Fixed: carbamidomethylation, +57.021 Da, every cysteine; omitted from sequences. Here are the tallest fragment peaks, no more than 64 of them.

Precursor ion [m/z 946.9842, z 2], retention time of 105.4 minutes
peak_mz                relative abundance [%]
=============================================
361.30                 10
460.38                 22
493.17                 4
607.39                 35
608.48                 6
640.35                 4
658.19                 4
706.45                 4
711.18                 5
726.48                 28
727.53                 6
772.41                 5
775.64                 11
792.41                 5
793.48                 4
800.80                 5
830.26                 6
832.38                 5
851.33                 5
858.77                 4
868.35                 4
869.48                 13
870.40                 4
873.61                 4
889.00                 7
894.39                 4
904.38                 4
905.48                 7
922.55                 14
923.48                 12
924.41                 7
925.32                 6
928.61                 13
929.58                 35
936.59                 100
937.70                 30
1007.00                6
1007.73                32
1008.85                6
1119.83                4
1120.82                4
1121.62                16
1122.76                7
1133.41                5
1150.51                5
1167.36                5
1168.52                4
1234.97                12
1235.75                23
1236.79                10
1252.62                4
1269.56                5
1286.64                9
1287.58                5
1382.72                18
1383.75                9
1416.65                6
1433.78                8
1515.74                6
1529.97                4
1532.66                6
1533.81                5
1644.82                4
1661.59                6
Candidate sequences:
1. FSEFFNNAPILFVEGR[Label:13C(6)] [secure]
Modified residues: a heavy SILAC label on R16
Elemental formula: C84[13C]6H127N21O24
Theoretical neutral mass: 1891.9564 Da
Precursor mass error: -1.4 ppm
Matched intensity: 50%
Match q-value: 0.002
Protein: Probable ATP-dependent RNA helicase DHR2 (DHR2, P36009)
Residues whose order the peaks leave open: S2-E3, P9-I10, L11-R16
What each peak is: 493.17 = b4-H2O; 640.35 = b5-H2O; 658.19 = b5; 726.48 = y6; 727.53 = y6 isotope; 772.41 = b6; 868.35 = b7-H2O; 869.48 = b7-NH3; 870.40 = b7-NH3 isotope; 873.61 = y15 2+; 936.59 = y8; 937.70 = y8 isotope; 1007.73 = y9; 1008.85 = y9 isotope; 1121.62 = y10; 1122.76 = y10 isotope; 1150.51 = b10-NH3; 1235.75 = y11; 1236.79 = y11 isotope; 1382.72 = y12; 1383.75 = y12 isotope; 1529.97 = y13

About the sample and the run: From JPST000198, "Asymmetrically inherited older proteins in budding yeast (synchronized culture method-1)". The biological material was derived from Saccharomyces cerevisiae. Sample details: material: mother cells; treatment: alpha-factor synchronization; time: one cell cycle after G1 release; fraction: fraction 4. Peptides were produced with trypsin as the protease. Run on LTQ Orbitrap. Low-resolution MS/MS; allow 0.5 m/z on fragment masses.